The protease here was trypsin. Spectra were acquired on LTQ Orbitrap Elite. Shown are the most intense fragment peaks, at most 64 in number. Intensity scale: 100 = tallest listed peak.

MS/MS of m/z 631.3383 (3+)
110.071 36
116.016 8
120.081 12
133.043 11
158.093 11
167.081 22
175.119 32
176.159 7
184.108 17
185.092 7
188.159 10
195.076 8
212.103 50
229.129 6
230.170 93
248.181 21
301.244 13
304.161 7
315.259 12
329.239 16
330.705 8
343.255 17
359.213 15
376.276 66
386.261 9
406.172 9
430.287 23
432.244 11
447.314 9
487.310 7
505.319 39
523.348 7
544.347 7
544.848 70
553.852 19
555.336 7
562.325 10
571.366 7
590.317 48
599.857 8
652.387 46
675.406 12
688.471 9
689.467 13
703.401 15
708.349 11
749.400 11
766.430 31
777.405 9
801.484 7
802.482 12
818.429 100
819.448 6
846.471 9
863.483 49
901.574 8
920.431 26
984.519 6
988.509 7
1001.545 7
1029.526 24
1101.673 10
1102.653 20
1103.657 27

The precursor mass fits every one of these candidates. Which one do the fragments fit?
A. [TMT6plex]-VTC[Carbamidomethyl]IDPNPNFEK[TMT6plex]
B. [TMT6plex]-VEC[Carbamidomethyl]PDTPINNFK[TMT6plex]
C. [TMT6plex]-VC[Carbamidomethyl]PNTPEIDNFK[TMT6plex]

A
b and y ions matched: 12 for A, 3 for B and 3 for C.

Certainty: near certain
Assignments:
b5: 818.43
cleaved tag: 230.17
y1: 376.28
int(PN): 212.10
y5: 863.48
b3: 590.32
y3: 652.39
y2: 505.32
y4: 766.43
b7: 1029.53
b2: 430.29
int(PN-CO): 184.11
b1: 329.24
b4: 703.40
a1: 301.24
immonium F: 120.08
a4: 675.41
immonium C(cam): 133.04
y4-NH3: 749.40
y5^2: 432.24
a3: 562.33
y2-H2O: 487.31